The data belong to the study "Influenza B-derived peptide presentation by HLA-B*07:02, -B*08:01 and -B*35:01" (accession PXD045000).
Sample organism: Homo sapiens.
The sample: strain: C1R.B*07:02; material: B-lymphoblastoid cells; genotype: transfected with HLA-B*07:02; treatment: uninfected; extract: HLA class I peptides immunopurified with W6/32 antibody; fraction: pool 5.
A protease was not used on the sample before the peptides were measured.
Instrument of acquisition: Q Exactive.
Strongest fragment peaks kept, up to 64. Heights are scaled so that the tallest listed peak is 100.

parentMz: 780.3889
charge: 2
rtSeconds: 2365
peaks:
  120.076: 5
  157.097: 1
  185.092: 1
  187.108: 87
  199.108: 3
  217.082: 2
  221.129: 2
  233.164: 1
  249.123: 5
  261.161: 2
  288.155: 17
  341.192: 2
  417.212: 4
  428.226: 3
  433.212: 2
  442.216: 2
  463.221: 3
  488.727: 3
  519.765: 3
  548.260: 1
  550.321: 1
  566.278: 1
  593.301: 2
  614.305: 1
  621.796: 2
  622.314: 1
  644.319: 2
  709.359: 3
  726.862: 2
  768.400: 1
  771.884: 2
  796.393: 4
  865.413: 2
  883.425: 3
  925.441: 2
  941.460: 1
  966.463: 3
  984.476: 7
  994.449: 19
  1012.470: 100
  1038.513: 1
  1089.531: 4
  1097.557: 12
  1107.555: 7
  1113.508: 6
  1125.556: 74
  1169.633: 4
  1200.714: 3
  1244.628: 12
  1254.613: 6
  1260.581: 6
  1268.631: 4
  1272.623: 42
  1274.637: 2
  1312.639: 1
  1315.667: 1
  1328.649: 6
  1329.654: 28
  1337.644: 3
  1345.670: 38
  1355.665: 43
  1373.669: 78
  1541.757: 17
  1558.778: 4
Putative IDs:
1) SPRSPPSSSEIFTPA - very high
Modifications: none
Explained intensity: 82%
Bonds covered: 10 of 14
Source protein: Mapk-regulated corepressor-interacting protein 1 (MCRIP1, C9JLW8)
Residues: 18-32
Species: Homo sapiens
Neutral mass: 1558.763 Da
Order not shown by the fragments: S1-P2, P5-S7, P14-A15
Peak identities: a2 at 157.10; b2 at 185.09; y2 at 187.11; TP internal at 199.11; SE internal at 217.08; FT-CO internal at 221.13; IF-CO internal at 233.16; FT internal at 249.12; IF internal at 261.16; y3 at 288.16; b3 at 341.19; y4-H2O at 417.21; b4 at 428.23; b9-H2O²⁺ at 433.21; b9²⁺ at 442.22; b7 at 709.36; b14-H2O²⁺ at 726.86; a8 at 768.40; b8 at 796.39; b9-H2O at 865.41; b9 at 883.43; a10 at 984.48; b10-H2O at 994.45; b10 at 1012.47; a11 at 1097.56; b11 at 1125.56; a12 at 1244.63; b12-H2O at 1254.61; b12 at 1272.62; a13 at 1345.67; b13-H2O at 1355.67; b13 at 1373.67